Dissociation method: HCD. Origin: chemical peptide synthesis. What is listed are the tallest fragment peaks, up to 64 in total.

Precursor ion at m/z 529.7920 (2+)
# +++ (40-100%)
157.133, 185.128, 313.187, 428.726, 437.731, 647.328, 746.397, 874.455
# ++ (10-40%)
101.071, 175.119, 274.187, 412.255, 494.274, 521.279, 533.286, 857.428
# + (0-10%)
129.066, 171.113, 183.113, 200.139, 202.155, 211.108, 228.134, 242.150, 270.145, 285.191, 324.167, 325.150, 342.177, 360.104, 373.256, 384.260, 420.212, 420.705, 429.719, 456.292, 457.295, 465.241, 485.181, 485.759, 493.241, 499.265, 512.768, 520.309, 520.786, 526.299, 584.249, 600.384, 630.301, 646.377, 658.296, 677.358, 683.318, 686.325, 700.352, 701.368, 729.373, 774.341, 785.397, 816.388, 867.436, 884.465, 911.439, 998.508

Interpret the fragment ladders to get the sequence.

A neutral mass of 1057.569 Da follows from the precursor at m/z 529.7920 with charge 2+.

For the y series, read from the C-terminus and start from water plus a proton (19.018):
y1 175.119: +156.101 = R
y2 274.187: +99.068 = V
y3 373.256: +99.069 = V
y4 533.286: +160.030 = C(+57.02)
y5 647.328: +114.042 = N
y6 746.397: +99.069 = V
y7 874.455: +128.058 = Q
Gap from the last y ion to MH+: 184.12 = a gap (could be A + L/I, in either order)

Here is the b series, read from the N-terminus and starting from a proton (1.007):
b2 185.128: +184.121 = a gap (could be A + L/I, in either order)
b3 313.187: +128.059 = Q
b4 412.255: +99.068 = V
b5 526.299: +114.044 = N
b6 686.325: +160.026 = C(+57.02)
b7 785.397: +99.072 = V
b8 884.465: +99.068 = V
Difference between MH+ less water and the last b ion: 156.10 = R

Putting the steps together: [184.121]QVNC(+57.02)VVR. This is not a full sequence.

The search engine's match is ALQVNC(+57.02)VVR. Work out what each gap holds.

The gap of 184.121 is AL, calculated 184.121.
Calculated mass 1057.570 Da; observed 1057.569 Da.

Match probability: 0.99
Fragment annotation:
  175.119 y1
  274.187 y2
  373.256 y3
  533.286 y4
  647.328 y5
  324.167 y5(2+)
  746.397 y6
  874.455 y7
  437.731 y7(2+)
  494.274 y8(2+)
  185.128 b2
  313.187 b3
  412.255 b4
  526.299 b5
  686.325 b6
  785.397 b7
  884.465 b8
  630.301 y5-17
  729.373 y6-17
  857.428 y7-17
  485.759 y8-17(2+)
  867.436 b8-17
  157.133 a2
  285.191 a3
  384.260 a4
  520.786 parent-18(2+)
  521.279 parent-17(2+)
  200.139 int(QV-28)
  228.134 int(QV)
  242.150 int(LQ)
  342.177 int(QVN)
  101.071 immonium Q